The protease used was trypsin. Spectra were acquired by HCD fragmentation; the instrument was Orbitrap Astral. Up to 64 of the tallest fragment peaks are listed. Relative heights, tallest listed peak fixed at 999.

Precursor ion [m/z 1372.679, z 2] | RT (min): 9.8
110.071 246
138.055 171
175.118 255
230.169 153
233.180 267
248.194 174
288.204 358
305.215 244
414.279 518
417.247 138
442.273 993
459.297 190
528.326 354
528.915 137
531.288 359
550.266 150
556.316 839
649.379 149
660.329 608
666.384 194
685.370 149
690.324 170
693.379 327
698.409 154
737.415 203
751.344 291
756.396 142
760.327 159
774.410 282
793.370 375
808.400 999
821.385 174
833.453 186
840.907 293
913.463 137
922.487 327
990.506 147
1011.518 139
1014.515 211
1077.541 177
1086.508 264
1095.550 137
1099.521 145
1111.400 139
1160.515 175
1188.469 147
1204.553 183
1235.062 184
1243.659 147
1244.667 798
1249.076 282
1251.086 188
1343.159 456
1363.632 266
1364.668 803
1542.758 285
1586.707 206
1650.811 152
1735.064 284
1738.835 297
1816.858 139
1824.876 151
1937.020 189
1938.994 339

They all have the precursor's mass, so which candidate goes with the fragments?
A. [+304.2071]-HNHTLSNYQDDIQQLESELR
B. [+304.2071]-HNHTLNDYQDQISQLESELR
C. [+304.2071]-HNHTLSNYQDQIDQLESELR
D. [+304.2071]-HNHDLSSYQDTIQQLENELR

D - [+304.2071]-HNHDLSSYQDTIQQLENELR. Tally of matched b and y ions: 6 for A, 6 for B, 6 for C and 12 for D.

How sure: secure
Ions assigned: y(1) +R (175.118) | y(2) +L (288.204) | y(3) +E (417.247) | y(4) +N (531.288) | y(5) +E (660.329) | y(10) (1243.659) | b(1) +[+304.2071]-H (442.273) | b(2) +N (556.316) | b(3) +H (693.379) | b(4) +D (808.400) | b(7) +LSS (1095.550) | b(10)²⁺ +YQD (751.344) | y(6)-NH3 (756.396) | y(8)-H2O (1011.518) | y(18)-NH3²⁺ (1086.508) | b(6)-H2O (990.506) | b(7)-H2O (1077.541) | b(11)-NH3²⁺ (793.370) | a(1) (414.279) | a(2) (528.326) | imm(H) (110.071) | cleaved tag (305.215)